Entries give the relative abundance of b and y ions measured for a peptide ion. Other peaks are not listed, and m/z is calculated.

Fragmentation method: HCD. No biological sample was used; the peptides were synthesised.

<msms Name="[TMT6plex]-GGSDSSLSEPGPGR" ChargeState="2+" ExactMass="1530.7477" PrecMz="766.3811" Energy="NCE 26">
<mz_values>175.119 287.192 329.193 344.213 431.245 483.267 546.272 612.310 633.304 699.342 720.336 812.426 833.420 899.458 920.452 986.490 1049.495 1203.569 1245.571 1357.643</mz_values>
<intensity_values>300 200 100 100 200 9999 4899 200 300 300 400 100 500 200 500 3798 8300 300 200 400</intensity_values>
<label>"y1" "b1" "y3" "b2" "b3" "y5" "b4" "y6" "b5" "y7" "b6" "y8" "b7" "y9" "b8" "y10" "b9" "b11" "y13" "b13"</label>
</msms>

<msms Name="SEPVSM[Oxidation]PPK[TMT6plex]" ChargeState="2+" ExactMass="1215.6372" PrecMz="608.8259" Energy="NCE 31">
<mz_values>217.082 314.135 359.212 376.276 402.728 473.328 500.235 500.789 570.381 647.271 717.417 804.449 903.517 1000.570</mz_values>
<intensity_values>400 800 300 1800 400 1200 200 9101 9999 800 1000 2199 200 200</intensity_values>
<label>"b2" "b3" "y4^2" "y1" "y5^2" "y2" "b5" "y7^2" "y3" "b6" "y4" "y5" "y6" "y7"</label>
</msms>

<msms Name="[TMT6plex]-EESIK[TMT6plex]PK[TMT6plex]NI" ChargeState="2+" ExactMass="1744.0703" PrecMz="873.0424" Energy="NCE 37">
<mz_values>359.213 488.255 523.318 575.287 629.418 688.371 693.940 700.456 750.474 807.495 1045.629 1057.713 1257.829 1386.872</mz_values>
<intensity_values>2300 2300 1100 2199 1200 1200 1300 9999 1700 2300 5097 1800 800 700</intensity_values>
<label>"b1" "b2" "b5^2" "b3" "y7^2" "b4" "y8^2" "y4" "b7^2" "b8^2" "b5" "y5" "y7" "y8"</label>
</msms>

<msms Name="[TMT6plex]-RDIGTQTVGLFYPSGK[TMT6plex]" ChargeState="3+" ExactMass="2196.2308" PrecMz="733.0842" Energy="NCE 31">
<mz_values>251.153 309.195 376.276 390.726 433.297 450.759 501.283 520.329 550.817 579.327 617.382 635.869 709.404 780.445 790.935 900.510 927.514 1001.558 1040.598 1097.619 1100.626 1157.648 1196.688 1270.732 1417.800 1580.863</mz_values>
<intensity_values>100 3200 300 900 900 300 1200 1700 1200 4099 9999 5297 6201 2700 3300 200 1400 200 200 800 300 700 100 800 800 500</intensity_values>
<label>"b2^2" "y4^2" "y1" "y5^2" "y2" "b6^2" "b7^2" "y3" "b8^2" "b9^2" "y4" "b10^2" "b11^2" "y5" "b12^2" "b6" "y6" "b7" "y7" "y8" "b8" "b9" "y9" "b10" "b11" "b12"</label>
</msms>

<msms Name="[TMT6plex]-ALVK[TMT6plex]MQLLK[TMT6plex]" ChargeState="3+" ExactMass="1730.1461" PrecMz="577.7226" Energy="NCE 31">
<mz_values>301.207 376.276 414.291 435.812 489.360 501.333 513.360 565.362 602.444 609.904 621.904 659.438 678.446 715.980 730.502 861.543 1218.801</mz_values>
<intensity_values>4091 5000 2727 4091 5000 4545 2273 9999 4545 3635 6816 4091 4091 6816 2273 2727 454</intensity_values>
<label>"b1" "y1" "b2" "b4^2" "y2" "b5^2" "b3" "b6^2" "y3" "y6^2" "b7^2" "y7^2" "b8^2" "y8^2" "y4" "y5" "y6"</label>
</msms>

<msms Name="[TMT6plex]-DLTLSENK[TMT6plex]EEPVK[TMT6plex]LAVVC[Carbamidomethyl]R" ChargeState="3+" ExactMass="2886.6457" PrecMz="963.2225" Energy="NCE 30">
<mz_values>175.119 345.197 635.897 744.919 809.440 943.569 1000.590 1270.787</mz_values>
<intensity_values>5000 9999 9999 5000 9999 5000 5000 5000</intensity_values>
<label>"y1" "b1" "y9^2" "b9^2" "b10^2" "y12^2" "y13^2" "y9"</label>
</msms>

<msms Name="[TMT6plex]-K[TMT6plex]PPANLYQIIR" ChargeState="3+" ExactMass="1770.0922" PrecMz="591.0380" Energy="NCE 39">
<mz_values>175.119 288.203 294.218 342.744 401.287 426.789 483.810 529.346 540.352 544.317 587.428 592.843 621.884 685.913 692.409 742.456 805.493 919.536 966.614 990.573 1087.626 1184.679 1242.761</mz_values>
<intensity_values>9999 600 7299 1700 700 1999 6699 1100 6401 1100 4299 6201 4899 6699 2199 1100 1000 1800 200 1300 2400 8197 200</intensity_values>
<label>"y1" "y2" "b1^2" "b2^2" "y3" "b4^2" "b5^2" "y4" "b6^2" "y9^2" "b1" "y10^2" "b7^2" "b8^2" "y5" "b9^2" "y6" "y7" "b5" "y8" "y9" "y10" "b7"</label>
</msms>